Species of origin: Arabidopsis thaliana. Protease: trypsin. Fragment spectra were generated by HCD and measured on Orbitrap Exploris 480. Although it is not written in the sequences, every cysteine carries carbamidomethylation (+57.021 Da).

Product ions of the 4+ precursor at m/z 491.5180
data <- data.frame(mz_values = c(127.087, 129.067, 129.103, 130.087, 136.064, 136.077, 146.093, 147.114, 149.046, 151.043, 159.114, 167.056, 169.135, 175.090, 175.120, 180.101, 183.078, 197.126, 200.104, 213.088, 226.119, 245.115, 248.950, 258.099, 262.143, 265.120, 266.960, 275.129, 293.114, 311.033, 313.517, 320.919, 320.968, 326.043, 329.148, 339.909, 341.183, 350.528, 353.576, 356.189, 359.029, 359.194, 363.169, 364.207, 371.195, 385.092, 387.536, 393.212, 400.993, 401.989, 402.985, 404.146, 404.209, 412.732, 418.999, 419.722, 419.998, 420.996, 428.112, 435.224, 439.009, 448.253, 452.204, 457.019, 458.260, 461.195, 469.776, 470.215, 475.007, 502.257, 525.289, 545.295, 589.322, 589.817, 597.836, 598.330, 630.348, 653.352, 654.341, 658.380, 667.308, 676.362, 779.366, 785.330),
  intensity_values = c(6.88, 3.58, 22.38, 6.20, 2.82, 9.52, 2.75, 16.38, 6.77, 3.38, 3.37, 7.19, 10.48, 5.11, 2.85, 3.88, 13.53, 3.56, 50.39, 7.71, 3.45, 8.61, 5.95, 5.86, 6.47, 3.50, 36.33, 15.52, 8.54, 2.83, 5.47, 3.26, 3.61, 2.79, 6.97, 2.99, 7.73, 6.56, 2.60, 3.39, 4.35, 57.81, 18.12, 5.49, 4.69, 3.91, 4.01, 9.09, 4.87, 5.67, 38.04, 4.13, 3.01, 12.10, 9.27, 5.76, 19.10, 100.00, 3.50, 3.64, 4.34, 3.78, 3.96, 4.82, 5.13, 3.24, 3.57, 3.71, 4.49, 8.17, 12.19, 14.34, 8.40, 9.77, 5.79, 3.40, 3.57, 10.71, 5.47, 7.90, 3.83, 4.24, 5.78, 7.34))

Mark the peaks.
y1 (147.114) | y2 (262.143) | y3 (359.194) | y3^2 (180.101) | y4 (458.260) | y5 (545.295) | y6 (658.380) | b2 (275.129) | b4 (502.257) | b5 (630.348) | b6^2 (364.207) | b7^2 (412.732) | b9^2 (525.289) | b9^3 (350.528) | b10^2 (589.322) | b10^3 (393.212) | b11^2 (653.352) | y1-H2O (129.103) | y1-NH3 (130.087) | y2-NH3 (245.115) | y3-H2O (341.183) | b3-H2O (356.189)

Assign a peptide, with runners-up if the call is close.
HHVQKPPPQQQLSVPDK
Certainty: near certain

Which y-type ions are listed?
y1, y2, y3, y4, y5 and y6.